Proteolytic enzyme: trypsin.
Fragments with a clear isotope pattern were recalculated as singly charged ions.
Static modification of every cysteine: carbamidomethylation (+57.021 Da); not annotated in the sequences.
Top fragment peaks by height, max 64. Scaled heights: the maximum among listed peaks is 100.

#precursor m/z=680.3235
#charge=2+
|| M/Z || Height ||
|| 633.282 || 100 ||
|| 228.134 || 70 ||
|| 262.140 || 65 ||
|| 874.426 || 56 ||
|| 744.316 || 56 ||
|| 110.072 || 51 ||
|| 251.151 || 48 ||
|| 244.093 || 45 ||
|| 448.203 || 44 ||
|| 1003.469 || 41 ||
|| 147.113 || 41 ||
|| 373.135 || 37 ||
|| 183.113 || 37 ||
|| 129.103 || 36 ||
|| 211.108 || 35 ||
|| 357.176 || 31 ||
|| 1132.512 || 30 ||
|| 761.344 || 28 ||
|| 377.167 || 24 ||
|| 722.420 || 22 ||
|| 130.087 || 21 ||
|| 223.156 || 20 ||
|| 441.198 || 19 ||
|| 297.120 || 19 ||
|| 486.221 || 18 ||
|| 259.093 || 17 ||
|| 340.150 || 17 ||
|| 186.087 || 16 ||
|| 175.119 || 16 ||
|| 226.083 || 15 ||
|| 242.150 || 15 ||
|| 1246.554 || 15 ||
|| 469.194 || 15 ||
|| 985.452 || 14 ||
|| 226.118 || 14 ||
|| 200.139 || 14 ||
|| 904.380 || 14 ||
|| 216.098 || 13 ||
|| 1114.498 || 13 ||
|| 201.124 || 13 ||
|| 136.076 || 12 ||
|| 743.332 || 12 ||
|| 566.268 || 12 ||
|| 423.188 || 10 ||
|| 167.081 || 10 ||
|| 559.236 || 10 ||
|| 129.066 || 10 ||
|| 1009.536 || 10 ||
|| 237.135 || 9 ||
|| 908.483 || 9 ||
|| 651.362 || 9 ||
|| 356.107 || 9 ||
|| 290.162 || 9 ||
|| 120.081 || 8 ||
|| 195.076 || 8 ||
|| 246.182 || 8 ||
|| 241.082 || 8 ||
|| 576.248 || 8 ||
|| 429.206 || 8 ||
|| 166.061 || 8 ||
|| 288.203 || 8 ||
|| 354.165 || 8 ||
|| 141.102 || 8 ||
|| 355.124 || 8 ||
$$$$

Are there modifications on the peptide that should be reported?
Nope.

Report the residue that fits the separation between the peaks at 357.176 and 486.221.
The distance between the peaks is 129.045, which fits the residue mass of glutamate (E), 129.043.

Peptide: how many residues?
The peptide is 12 residues long.

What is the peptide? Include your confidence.
INEELQGQADDK - secure

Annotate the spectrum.
147.113 [y1+ +K]; 262.140 [y2+ +D]; 377.167 [y3+ +D]; 448.203 [y4+ +A]; 633.282 [y6+ +GQ]; 761.344 [y7+ +Q]; 874.426 [y8+ +L]; 1003.469 [y9+ +E]; 1132.512 [y10+ +E]; 1246.554 [y11+ +N]; 228.134 [b2+ +IN]; 357.176 [b3+ +E]; 486.221 [b4+ +E]; 129.103 [y1-H2O+]; 130.087 [y1-NH3+]; 559.236 [y5-NH3+]; 743.332 [y7-H2O+]; 744.316 [y7-NH3+]; 429.206 [y8-NH3++]; 985.452 [y9-H2O+]; 1114.498 [y10-H2O+]; 211.108 [b2-NH3+]; 340.150 [b3-NH3+]; 469.194 [b4-NH3+]; 200.139 [a2+]; 186.087 [internal QG]; 216.098 [internal NE-CO]; 226.083 [internal NE-H2O]; 241.082 [internal EE-H2O]; 242.150 [internal LQ]; 244.093 [internal NE]; 259.093 [internal EE]; 355.124 [internal NEE-H2O]; 373.135 [internal NEE]